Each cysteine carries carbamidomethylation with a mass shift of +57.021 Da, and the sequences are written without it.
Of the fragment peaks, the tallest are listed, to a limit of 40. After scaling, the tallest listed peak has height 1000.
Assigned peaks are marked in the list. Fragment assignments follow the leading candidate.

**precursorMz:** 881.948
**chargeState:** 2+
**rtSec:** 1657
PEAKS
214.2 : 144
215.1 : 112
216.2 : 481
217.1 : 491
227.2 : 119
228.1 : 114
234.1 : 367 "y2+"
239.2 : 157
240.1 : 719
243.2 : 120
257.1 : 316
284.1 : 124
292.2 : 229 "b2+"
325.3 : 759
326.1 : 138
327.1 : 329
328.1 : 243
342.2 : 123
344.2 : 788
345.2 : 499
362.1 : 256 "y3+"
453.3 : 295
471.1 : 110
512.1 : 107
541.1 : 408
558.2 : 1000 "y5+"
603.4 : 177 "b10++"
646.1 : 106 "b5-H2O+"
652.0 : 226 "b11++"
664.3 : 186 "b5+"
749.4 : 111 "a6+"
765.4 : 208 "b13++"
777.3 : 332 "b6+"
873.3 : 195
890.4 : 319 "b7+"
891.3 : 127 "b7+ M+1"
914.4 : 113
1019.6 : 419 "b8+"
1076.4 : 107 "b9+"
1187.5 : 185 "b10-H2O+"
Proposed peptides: {"YKKDEILEGEPVQQS": 0.99}
PTMs: none | Calculated monoisotopic mass: 1761.8785 Da | Intensity explained: 38% | Backbone bonds with an ion: 10 of 14 | Organism: Bacillus subtilis | Order taken from the database: Y1-K2, K3-E5, Q14-S15

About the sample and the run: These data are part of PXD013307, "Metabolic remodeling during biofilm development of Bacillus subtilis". Sampled organism(s): Bacillus subtilis subsp. subtilis NCIB 3610 = ATCC 6051 = DSM 10. Proteolysis was carried out with trypsin. Ion dissociation was performed by HCD. Fragments were measured at unit resolution, so match them within 0.5 m/z.